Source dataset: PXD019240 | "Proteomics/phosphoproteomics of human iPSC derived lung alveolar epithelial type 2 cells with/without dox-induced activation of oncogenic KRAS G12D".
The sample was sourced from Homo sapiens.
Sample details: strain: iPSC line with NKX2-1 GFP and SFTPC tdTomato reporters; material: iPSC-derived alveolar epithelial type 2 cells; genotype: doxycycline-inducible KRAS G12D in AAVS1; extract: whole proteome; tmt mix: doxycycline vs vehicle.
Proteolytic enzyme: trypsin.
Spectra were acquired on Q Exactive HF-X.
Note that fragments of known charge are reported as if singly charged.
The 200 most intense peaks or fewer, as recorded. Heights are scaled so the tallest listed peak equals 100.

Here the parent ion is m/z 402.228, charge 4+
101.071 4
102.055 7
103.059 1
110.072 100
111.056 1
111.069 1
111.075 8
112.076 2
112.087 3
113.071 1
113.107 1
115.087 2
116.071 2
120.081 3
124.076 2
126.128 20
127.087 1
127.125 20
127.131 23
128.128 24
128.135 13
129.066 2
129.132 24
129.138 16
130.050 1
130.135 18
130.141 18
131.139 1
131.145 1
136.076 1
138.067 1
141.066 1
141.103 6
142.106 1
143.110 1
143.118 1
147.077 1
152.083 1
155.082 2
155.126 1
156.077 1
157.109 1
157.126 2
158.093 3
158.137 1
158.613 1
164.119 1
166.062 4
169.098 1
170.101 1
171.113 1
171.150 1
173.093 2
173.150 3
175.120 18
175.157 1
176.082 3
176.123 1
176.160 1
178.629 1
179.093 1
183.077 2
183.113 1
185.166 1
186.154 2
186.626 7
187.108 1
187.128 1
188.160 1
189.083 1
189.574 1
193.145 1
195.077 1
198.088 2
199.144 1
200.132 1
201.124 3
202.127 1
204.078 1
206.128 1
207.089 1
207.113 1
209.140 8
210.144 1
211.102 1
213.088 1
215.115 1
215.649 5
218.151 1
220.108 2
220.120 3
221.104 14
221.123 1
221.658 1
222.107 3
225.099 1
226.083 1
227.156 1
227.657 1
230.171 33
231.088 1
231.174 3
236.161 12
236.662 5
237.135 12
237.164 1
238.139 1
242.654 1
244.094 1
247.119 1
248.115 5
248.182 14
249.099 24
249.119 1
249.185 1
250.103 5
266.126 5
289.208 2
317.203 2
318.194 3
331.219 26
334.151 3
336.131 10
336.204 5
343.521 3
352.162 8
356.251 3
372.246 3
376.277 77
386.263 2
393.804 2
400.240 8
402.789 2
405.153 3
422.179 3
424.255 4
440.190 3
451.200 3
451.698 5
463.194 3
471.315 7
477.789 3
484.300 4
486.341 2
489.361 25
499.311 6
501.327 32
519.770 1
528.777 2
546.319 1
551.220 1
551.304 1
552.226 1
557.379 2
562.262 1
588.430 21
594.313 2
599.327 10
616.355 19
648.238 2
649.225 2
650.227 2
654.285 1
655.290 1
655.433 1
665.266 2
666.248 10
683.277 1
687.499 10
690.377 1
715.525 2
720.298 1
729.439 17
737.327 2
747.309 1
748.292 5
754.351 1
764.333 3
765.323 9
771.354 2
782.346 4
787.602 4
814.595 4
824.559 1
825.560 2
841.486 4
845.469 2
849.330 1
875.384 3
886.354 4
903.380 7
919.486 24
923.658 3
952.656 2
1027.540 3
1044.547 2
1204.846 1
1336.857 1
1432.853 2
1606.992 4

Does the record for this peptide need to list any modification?
Yes, namely a TMT 6/10/11-plex tag on K12.

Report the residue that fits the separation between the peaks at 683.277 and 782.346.
The residue matching the gap of 99.069 is valine (V), residue mass 99.068.

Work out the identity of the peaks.
376.277: y1, 489.361: y2, 588.430: y3, 687.499: y4, 824.559: y5, 266.126: b2, 440.190: b4, 683.277: b6, 782.346: b7, 248.115: b2-H2O, 249.099: b2-NH3, 336.131: b3-NH3, 422.179: b4-H2O, 551.220: b5-NH3, 665.266: b6-H2O, 666.248: b6-NH3, 764.333: b7-H2O, 765.323: b7-NH3, 451.200: b8-H2O(2+), 101.071: a1, 754.351: a7, 171.150: int(VV-CO), 199.144: int(VV), 207.089: int(HS-H2O), 209.140: int(VH-CO), 225.099: int(HS), 237.135: int(VH), 244.094: int(QD), 336.204: int(VHV), 352.162: int(DVH), 110.072: Imm-H, 230.171: intact tag, 126.128: reporter, 127.125: reporter, 127.131: reporter, 128.128: reporter, 128.135: reporter, 129.132: reporter, 129.138: reporter, 130.135: reporter, 130.141: reporter, 131.139: reporter, 131.145: reporter, 111.075: Imm-H M+1, 210.144: int(VH-CO) M+1, 231.174: intact tag M+1, 238.139: int(VH) M+1, 249.119: b2-H2O M+1, 250.103: b2-NH3 M+1

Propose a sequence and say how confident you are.
QHSSQDVHVVLK[TMT6plex]
Probability correct: 99%

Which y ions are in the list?
y1, y2, y3, y4 and y5.

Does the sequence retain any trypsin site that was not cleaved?
Zero missed sites.